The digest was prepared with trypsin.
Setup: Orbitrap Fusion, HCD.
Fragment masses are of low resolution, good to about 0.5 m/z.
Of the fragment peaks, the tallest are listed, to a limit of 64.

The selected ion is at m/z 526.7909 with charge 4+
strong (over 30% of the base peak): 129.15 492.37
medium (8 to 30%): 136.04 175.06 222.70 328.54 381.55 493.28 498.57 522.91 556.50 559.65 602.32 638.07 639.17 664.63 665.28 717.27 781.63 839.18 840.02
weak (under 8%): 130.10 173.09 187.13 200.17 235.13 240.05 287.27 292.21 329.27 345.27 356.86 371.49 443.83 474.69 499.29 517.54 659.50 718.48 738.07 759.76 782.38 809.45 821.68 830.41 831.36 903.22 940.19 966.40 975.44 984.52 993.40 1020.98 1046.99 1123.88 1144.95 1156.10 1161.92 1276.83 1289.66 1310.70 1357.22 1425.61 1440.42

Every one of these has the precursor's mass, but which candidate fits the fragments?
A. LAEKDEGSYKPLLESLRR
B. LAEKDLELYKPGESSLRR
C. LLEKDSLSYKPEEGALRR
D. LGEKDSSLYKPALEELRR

Answer D: LGEKDSSLYKPALEELRR.

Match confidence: 0.99
Matched peaks: y1 175.06 | y3(2+) 222.70 | y4(2+) 287.27 | y7(2+) 443.83 | y9(2+) 556.50 | y10(2+) 638.07 | y12(2+) 738.07 | y13(2+) 781.63 | y14(2+) 839.18 | y14(3+) 559.65 | y15(2+) 903.22 | y17(3+) 664.63 | b7 717.27 | b8 830.41 | b9 993.40 | b12 1289.66 | y8-17 966.40 | b9-18 975.44 | y12(3+) or y8(2+) 492.37 | a6 or y15(3+) 602.32 | imm(Y) 136.04 | b8 isotope 831.36